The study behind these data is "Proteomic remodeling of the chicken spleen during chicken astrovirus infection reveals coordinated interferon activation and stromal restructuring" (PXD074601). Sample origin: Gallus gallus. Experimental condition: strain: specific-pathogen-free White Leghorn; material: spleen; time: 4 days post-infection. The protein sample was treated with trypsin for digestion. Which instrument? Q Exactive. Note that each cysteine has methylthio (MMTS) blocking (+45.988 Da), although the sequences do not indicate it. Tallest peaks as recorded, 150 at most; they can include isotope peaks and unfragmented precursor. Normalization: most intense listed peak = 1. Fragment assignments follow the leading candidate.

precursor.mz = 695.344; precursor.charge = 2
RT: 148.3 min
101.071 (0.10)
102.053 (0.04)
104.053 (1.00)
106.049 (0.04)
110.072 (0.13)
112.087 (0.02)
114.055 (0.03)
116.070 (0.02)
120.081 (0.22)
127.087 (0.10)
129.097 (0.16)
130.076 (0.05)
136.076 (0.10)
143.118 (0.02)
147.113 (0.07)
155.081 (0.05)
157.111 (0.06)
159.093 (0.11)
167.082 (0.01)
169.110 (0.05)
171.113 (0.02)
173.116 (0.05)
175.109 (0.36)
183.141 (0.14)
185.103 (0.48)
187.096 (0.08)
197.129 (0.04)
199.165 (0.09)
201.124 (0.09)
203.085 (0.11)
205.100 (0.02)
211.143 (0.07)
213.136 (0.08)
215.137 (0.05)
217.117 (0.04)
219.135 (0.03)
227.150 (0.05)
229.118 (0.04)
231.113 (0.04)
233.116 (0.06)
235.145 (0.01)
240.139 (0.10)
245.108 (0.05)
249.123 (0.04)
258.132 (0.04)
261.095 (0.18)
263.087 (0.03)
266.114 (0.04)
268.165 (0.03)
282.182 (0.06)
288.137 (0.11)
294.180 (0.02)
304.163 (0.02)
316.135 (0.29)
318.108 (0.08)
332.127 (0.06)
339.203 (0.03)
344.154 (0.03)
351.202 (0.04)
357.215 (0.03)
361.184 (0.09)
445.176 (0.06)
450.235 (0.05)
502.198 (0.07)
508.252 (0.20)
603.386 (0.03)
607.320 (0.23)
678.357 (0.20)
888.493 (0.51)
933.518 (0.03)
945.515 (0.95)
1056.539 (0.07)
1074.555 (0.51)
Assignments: 304.163 -> y2+ +ER, 361.184 -> y3+ +G, 508.252 -> y4+ +F, 607.320 -> y5+ +V, 678.357 -> y6+ +A, 888.493 -> y8+ +PL, 945.515 -> y9+ +G, 1074.555 -> y10+ +E, 114.055 -> b1+ +[Acetyl]-A, 316.135 -> b3+ +AM, 445.176 -> b4+ +E, 502.198 -> b5+ +G, 344.154 -> y3-NH3+, 1056.539 -> y10-H2O+, 167.082 -> b2-H2O+, 288.137 -> a3+, 127.087 -> internal GP-CO, 143.118 -> internal AV-CO, 155.081 -> internal GP, 171.113 -> internal AV, 203.085 -> internal AM, 205.100 -> internal FG, 211.143 -> internal PL, 268.165 -> internal GPL, 282.182 -> internal PLA, 332.127 -> internal AME, 339.203 -> internal GPLA, 104.053 -> M immonium, 112.087 -> R-NH3 immonium, 120.081 -> F immonium
Assignment: [Acetyl]-AAMEGPLAVFGER 0.99
Modifications: acetylation on the N-terminus; Molecular formula: C61H96N16O19S; Share of listed intensity explained: 60%; Bonds covered: 9 of 12; Organism: Gallus gallus; Neutral mass: 1388.673 Da